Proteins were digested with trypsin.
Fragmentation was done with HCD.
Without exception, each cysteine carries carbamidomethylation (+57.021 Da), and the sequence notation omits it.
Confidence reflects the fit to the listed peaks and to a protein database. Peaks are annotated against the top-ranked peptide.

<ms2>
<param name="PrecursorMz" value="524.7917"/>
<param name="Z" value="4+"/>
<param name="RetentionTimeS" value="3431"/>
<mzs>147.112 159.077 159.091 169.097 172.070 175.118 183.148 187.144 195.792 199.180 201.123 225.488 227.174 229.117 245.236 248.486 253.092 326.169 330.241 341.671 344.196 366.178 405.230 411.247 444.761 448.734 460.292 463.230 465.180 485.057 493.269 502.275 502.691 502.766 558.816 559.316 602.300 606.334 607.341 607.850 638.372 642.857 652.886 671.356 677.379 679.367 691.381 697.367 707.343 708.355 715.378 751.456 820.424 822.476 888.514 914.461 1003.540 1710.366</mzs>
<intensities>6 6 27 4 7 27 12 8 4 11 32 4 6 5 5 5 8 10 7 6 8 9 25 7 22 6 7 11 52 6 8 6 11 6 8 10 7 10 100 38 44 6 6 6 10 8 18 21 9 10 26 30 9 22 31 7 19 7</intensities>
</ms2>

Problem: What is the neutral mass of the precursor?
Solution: Using (m/z − 1.00728) × 4, the mass is 2095.138 Da.

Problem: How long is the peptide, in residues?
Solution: Its length is 18 residues.

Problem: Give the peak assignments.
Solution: a_2 = 159.077; immonium W = 159.091; internal-PA = 169.097; y_1 = 175.118; internal-LD-CO = 201.123; internal-LD = 229.117; internal-DH = 253.092; internal-PLD = 326.169; internal-LDH = 366.178; y_10³⁺ = 405.230; y_3 = 411.247; y_7²⁺ = 444.761; internal-PLDH = 463.230; y_8-H2O²⁺ = 493.269; y_8²⁺ = 502.275; y_9²⁺ = 558.816; y_9²⁺ M+1 = 559.316; y_10²⁺ = 607.341; y_5 = 638.372; y_11²⁺ = 642.857; y_12²⁺ = 691.381; b_6-H2O = 697.367; b_6 = 715.378; y_6 = 751.456; y_7 = 888.514; y_8 = 1003.540

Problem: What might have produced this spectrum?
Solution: GEWKTLPAPLDHINLHVR
Match probability: 99%

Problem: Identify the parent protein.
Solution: Maltase-glucoamylase (MGAM, O43451), residues 1695 to 1712.

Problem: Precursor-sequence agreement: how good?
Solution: The computed m/z is 524.7904; the error is therefore +2.4 ppm.

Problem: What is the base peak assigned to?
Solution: The peak at m/z 607.341 is y_10²⁺: the last 10 residues (PLDHINLHVR), charge 2+.

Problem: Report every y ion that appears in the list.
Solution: y1, y3, y5, y6, y7, y8, y9, y10, y11 and y12.